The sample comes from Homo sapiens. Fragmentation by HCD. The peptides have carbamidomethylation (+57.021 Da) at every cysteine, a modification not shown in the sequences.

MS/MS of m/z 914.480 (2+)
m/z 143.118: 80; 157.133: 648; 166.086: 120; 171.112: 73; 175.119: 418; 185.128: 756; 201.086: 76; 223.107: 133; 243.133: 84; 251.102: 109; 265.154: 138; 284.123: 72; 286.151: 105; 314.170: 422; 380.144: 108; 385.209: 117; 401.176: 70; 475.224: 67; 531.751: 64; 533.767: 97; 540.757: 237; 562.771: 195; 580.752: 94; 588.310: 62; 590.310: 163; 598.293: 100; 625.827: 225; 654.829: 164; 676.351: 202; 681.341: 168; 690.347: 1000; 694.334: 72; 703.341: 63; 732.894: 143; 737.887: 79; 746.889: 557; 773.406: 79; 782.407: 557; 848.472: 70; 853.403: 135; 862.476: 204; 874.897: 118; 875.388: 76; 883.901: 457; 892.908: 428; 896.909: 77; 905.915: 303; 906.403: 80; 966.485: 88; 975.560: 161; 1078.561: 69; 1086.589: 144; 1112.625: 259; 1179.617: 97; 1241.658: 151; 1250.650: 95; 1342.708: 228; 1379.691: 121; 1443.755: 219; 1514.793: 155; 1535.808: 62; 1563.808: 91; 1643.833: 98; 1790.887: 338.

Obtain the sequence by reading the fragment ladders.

Neutral precursor mass: 1826.945 Da, from m/z 914.480 at charge 2+.

y series, read from the C-terminus, starting from water plus a proton (19.018):
y1 166.086: +147.068 = F
y2 265.154: +99.068 = V
y ion 862.476: +597.322 = a stretch that the mass alone does not identify
y ion 975.560: +113.084 = L/I
y ion 1112.625: +137.065 = H
y ion 1241.658: +129.033 = E
y ion 1342.708: +101.050 = T
y ion 1443.755: +101.047 = T
y ion 1514.793: +71.038 = A
y ion 1643.833: +129.040 = E
Between the last y ion and the whole peptide (MH+): 184.12 = a mass that would fit A + L/I

b series | from N-terminus | start H+ (1.007):
b2 185.128: +184.121 = a mass that would fit A + L/I
b3 314.170: +129.042 = E
b4 385.209: +71.039 = A
b ion 853.403: +468.194 = a stretch that the mass alone does not identify
b ion 966.485: +113.082 = L/I
b ion 1250.650: +284.165 = a mass that would fit Q + R
b ion 1379.691: +129.041 = E
b ion 1563.808: +184.117 = a mass that would fit A + L/I
(MH+ - H2O) less the final b ion: 246.13 = a mass that would fit F + V

Partial sequence: <184.121>EATTEHL<284.165>E<184.117>VF. L is written for L/I.

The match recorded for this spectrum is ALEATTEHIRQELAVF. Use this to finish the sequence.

184.121: AL, 184.121 by calculation
284.165: RQ, 284.160 by calculation
184.117: LA, 184.121 by calculation
Calculated mass 1826.953 Da; observed 1826.945 Da.

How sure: firm
Peak labels: {"int. AV-CO": 143.118, "a2": 157.133, "y1": 166.086, "int. AV": 171.112, "b2": 185.128, "int. EA": 201.086, "int. LE": 243.133, "y2": 265.154, "b3": 314.170, "b4": 385.209, "b11(2+)": 625.827, "b12-H2O(2+)": 681.341, "b12(2+)": 690.347, "b13-H2O(2+)": 737.887, "b13(2+)": 746.889, "b14-H2O(2+)": 773.406, "b14(2+)": 782.407, "b8": 853.403, "y7": 862.476, "b9": 966.485, "y8": 975.560, "y9": 1112.625, "y10": 1241.658, "b11": 1250.650, "y11": 1342.708, "b12": 1379.691, "y12": 1443.755, "y13": 1514.793, "a14": 1535.808, "b14": 1563.808, "y14": 1643.833}